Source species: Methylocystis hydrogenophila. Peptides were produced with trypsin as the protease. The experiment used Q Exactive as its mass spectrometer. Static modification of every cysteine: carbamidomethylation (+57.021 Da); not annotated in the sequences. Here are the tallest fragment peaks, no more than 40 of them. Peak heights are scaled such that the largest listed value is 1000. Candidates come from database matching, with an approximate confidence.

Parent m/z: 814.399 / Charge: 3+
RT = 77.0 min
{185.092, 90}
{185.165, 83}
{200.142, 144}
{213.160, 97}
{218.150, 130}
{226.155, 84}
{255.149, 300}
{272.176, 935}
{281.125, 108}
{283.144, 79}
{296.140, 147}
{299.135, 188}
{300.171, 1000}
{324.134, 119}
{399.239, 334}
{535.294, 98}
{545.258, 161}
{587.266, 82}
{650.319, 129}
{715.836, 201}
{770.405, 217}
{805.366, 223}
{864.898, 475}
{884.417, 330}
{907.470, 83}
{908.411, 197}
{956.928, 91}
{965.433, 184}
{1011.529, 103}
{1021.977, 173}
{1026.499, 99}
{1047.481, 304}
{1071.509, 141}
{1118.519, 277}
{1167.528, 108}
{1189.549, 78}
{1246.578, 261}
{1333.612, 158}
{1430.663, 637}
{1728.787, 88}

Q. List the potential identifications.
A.
#1 WLVLNSPSNPSGAAYAFDEM(ox)KK - 99%

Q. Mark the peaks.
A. 185.092: int SP | 185.165: int LV-28 | 213.160: int LV | 272.176: a2 | 281.125: int NSP-18 | 299.135: int NSP | 300.171: b2 | 399.239: b3 | 715.836: y13^2+ | 864.898: y16^2+ | 884.417: y7 | 908.411: y17^2+ | 956.928: y18-17^2+ | 965.433: y18^2+ | 1011.529: b9 | 1021.977: y19^2+ | 1047.481: y8 | 1071.509: y20^2+ | 1118.519: y9 | 1189.549: y10 | 1246.578: y11 | 1333.612: y12 | 1430.663: y13 | 1728.787: y16

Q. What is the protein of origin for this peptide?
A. Aminotransferase (EHO51_08570, A0A3G8M4Z8, Methylocystis rosea), residues 167 to 188.